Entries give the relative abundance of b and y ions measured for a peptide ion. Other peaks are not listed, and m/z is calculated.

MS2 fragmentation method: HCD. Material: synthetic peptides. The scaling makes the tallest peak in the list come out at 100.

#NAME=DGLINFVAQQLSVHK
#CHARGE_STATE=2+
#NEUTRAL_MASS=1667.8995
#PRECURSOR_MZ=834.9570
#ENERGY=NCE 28
286.1397 100% (b3)
910.5105 84% (y8)
1270.6902 61% (y11)
1009.5789 59% (y9)
635.8488 35% (y11++)
692.3908 34% (y12++)
1156.6473 34% (y10)
470.2722 32% (y4)
660.3351 27% (b6)
284.1717 26% (y2)
839.4734 24% (y7)
399.2238 23% (b4)
711.4148 15% (y6)
583.3562 13% (y5)
759.4036 13% (b7)
777.4435 11% (y14++)
513.2667 10% (b5)
383.2401 9% (y3)
147.1128 7% (y1)
1383.7743 7% (y12)
578.8273 6% (y10++)
830.4407 6% (b8)
1199.6418 6% (b11)
748.9328 5% (y13++)
958.4993 4% (b9)
1086.5579 4% (b10)
173.0557 3% (b2)
505.2931 2% (y9++)
1522.8013 2% (b14)

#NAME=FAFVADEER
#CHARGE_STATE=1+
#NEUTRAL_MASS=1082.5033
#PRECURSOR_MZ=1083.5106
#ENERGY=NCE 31
433.2041 100% (y3)
175.1190 58% (y1)
366.1812 45% (b3)
304.1616 44% (y2)
219.1128 15% (b2)
465.2496 12% (b4)
536.2867 9% (b5)
548.2311 8% (y4)
619.2682 8% (y5)

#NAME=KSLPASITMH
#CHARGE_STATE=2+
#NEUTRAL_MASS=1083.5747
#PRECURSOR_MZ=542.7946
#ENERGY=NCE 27
756.3709 100% (y7)
156.0768 66% (y1)
956.4870 30% (y9)
329.2183 27% (b3)
869.4550 19% (y8)
929.5125 19% (b9)
388.1649 15% (y3)
378.6891 14% (y7++)
287.1172 10% (y2)
435.2311 9% (y8++)
216.1343 8% (b2)
588.2810 8% (y5)
659.3181 8% (y6)
798.4720 6% (b8)
697.4243 5% (b7)
501.2490 4% (y4)

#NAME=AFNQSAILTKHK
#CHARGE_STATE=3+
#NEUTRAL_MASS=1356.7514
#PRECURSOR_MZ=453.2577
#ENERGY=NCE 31
570.3302 100% (y10++)
897.5516 86% (y8)
513.3143 82% (y4)
626.3984 75% (y5)
284.1717 63% (y2)
219.1128 54% (b2)
739.4825 47% (y6)
810.5196 45% (y7)
147.1128 27% (y1)
449.2794 26% (y8++)
643.8644 21% (y11++)
412.2667 18% (y3)
370.2449 13% (y6++)
313.7029 10% (y5++)
1025.6102 8% (y9)
548.2463 7% (b5)
405.7634 6% (y7++)
333.1557 5% (b3)
619.2834 4% (b6)

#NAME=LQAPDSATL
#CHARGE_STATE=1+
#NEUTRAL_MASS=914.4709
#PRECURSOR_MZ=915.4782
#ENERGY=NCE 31
603.2985 100% (y6)
674.3356 45% (y7)
242.1499 36% (b2)
313.1870 22% (b3)
683.3359 14% (b7)
612.2988 10% (b6)
784.3835 9% (b8)
233.1496 7% (y2)

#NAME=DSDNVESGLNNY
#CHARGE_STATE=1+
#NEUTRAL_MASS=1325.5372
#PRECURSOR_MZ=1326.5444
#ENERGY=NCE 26
917.3847 100% (b9)
667.3046 83% (y6)
531.2045 68% (b5)
796.3472 67% (y7)
804.3006 49% (b8)
660.2471 46% (b6)
747.2792 38% (b7)
1145.4706 34% (b11)
410.1670 30% (y3)
1031.4276 29% (b10)
432.1361 22% (b4)
580.2725 20% (y5)
895.4156 13% (y8)
296.1241 9% (y2)
523.2511 8% (y4)
1009.4585 4% (y9)

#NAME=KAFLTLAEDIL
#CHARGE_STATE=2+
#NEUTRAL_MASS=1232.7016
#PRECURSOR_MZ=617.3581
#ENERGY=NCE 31
989.5302 100% (b9)
132.1019 24% (y1)
674.4236 19% (b6)
745.4607 17% (b7)
1102.6143 12% (b10)
460.2918 11% (b4)
874.5033 11% (b8)
245.1860 10% (y2)
561.3395 10% (b5)
347.2078 4% (b3)
373.2340 4% (b7++)
495.2687 4% (b9++)
437.7553 3% (b8++)
200.1394 2% (b2)

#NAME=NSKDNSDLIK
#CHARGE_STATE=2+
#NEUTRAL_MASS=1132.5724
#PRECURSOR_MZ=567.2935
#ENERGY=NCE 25
466.7560 100% (y8++)
510.2720 91% (y9++)
804.4098 78% (y7)
147.1128 61% (y1)
874.3901 33% (b8)
373.2809 30% (y3)
932.5048 28% (y8)
987.4742 28% (b9)
761.3060 26% (b7)
260.1969 23% (y2)
202.0822 22% (b2)
689.3828 20% (y6)
445.2041 13% (b4)
437.6987 7% (b8++)
575.3399 7% (y5)
330.1772 6% (b3)
381.1566 4% (b7++)
494.2407 4% (b9++)
1019.5367 4% (y9)
488.3079 3% (y4)
646.2791 3% (b6)

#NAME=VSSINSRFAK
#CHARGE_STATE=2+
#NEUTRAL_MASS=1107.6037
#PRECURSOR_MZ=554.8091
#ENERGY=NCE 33
722.3944 100% (y6)
1009.5425 74% (y9)
922.5105 71% (y8)
505.2749 66% (y9++)
147.1128 49% (y1)
461.7589 40% (y8++)
835.4785 35% (y7)
187.1077 19% (b2)
608.3515 17% (y5)
418.2429 16% (y7++)
962.5054 14% (b9)
218.1499 8% (y2)
891.4683 8% (b8)

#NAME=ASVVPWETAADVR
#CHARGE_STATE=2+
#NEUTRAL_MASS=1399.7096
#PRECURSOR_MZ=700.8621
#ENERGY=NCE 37
274.1874 100% (y2)
1044.5109 88% (y9)
258.1448 30% (b3)
761.3788 24% (y7)
632.3362 21% (y6)
947.4581 18% (y8)
175.1190 13% (y1)
159.0764 6% (b2)
522.7591 6% (y9++)
531.2885 6% (y5)
1143.5793 4% (y10)
357.2133 3% (b4)
389.2143 3% (y3)
460.2514 3% (y4)

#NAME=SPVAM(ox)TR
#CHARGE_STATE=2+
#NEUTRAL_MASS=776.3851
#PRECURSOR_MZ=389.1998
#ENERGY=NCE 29
494.2391 100% (y4)
593.3076 73% (y5)
345.6838 63% (y6++)
185.0921 37% (b2)
175.1190 23% (y1)
423.2020 13% (y3)
284.1605 7% (b3)
276.1666 6% (y2)
690.3604 6% (y6)
355.1976 3% (b4)
603.2807 3% (b6)

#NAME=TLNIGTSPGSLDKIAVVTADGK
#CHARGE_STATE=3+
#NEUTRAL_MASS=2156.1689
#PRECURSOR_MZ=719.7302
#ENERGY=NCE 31
858.4623 100% (y18++)
735.9117 57% (y15++)
329.1819 55% (b3)
215.1390 50% (b2)
972.0258 29% (y20++)
204.1343 24% (y2)
779.4278 24% (y16++)
915.0044 21% (y19++)
491.2460 19% (y5)
760.4199 19% (y8)
590.3144 15% (y6)
829.9516 14% (y17++)
319.1612 10% (y3)
390.1983 8% (y4)
689.3828 8% (y7)
1470.8163 8% (y15)
147.1128 7% (y1)
873.5040 7% (y9)
442.2660 6% (b4)
1001.5990 5% (y10)
1116.6259 5% (y11)
687.3854 4% (y14++)
920.0148 3% (b19++)
499.2875 2% (b5)
658.8746 2% (y13++)
699.3854 2% (b14++)
841.4414 2% (b9)
1229.7100 2% (y12)
1373.7634 2% (y14)
1316.7421 1% (y13)
1715.9174 1% (y18)

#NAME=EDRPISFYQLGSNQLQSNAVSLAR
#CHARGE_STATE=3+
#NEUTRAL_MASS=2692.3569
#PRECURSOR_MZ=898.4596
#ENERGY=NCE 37
817.4526 100% (y8)
945.5112 84% (y9)
446.2722 52% (y4)
1058.5953 48% (y10)
845.4152 46% (b7)
1136.5371 44% (b9)
1008.4785 30% (b8)
175.1190 29% (y1)
730.4206 27% (y7)
545.3406 25% (y5)
401.1779 23% (b3)
616.3777 23% (y6)
246.1561 18% (y2)
611.3148 17% (b5)
698.3468 16% (b6)
1249.6212 15% (b10)
1444.7502 15% (y14)
1186.6538 11% (y11)
359.2401 10% (y3)
1300.6968 9% (y12)
1306.6426 9% (b11)
568.7722 6% (b9++)
625.3142 6% (b10++)
1507.7175 6% (b13)
1387.7288 5% (y13)
1393.6747 5% (b12)
504.7429 4% (b8++)
1557.8344 3% (y15)
423.2112 2% (b7++)
498.2307 2% (b4)
697.3409 2% (b12++)
982.4791 2% (b17++)
1635.7761 2% (b14)
653.8250 1% (b11++)

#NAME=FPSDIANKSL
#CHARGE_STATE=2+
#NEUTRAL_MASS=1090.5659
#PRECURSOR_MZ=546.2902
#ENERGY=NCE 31
472.7560 100% (y9++)
847.4520 52% (y8)
219.1339 35% (y2)
245.1284 29% (b2)
447.1874 23% (b4)
532.3090 23% (y5)
944.5048 22% (y9)
347.2289 20% (y3)
132.1019 17% (y1)
645.3930 16% (y6)
760.4199 16% (y7)
631.3086 15% (b6)
461.2718 11% (y4)
480.7429 10% (b9++)
560.2715 10% (b5)
745.3515 9% (b7)
873.4465 9% (b8)
332.1605 6% (b3)